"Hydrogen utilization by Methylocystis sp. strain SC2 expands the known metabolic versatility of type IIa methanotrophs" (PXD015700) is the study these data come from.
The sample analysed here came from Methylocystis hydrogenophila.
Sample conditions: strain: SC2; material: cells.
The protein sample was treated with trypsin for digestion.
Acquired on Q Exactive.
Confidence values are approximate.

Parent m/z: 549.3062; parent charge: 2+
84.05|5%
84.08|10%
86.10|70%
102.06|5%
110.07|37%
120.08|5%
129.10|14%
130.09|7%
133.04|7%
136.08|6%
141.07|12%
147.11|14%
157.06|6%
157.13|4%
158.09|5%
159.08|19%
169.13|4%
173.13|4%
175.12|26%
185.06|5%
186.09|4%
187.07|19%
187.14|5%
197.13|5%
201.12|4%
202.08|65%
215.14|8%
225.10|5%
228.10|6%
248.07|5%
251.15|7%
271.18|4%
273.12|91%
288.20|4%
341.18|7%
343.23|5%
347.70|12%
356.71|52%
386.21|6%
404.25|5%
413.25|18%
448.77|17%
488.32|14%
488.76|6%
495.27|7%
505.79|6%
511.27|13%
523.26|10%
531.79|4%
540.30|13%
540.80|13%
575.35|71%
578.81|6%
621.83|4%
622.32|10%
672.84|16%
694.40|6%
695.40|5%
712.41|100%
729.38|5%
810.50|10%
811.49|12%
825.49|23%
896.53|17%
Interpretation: SNALHSSLIR (near certain)
Mods: none | Calculated monoisotopic mass: 1096.5989 Da | Mass error: -1.0 ppm | Cleavages seen: 8 of 9 | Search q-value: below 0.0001 | Precursor neutral mass: 1096.598 Da
Marked peaks:
ion	m/z
imm(L/I)	86.10
imm(H)	110.07
y1-17	158.09
internal SL-28	173.13
y1	175.12
b2-17	185.06
internal NA	186.09
internal SL	201.12
b2	202.08
internal HS	225.10
internal LH	251.15
y2-17	271.18
b3	273.12
y2	288.20
y6-18^2+	347.70
y6^2+	356.71
b4	386.21
y7-18^2+	404.25
y7^2+	413.25
y8^2+	448.77
y4	488.32
a5	495.27
y9^2+	505.79
b5	523.26
prec-18^2+	540.30
prec-17^2+	540.80
y5	575.35
y6-18	694.40
y6	712.41
y7	825.49
y8	896.53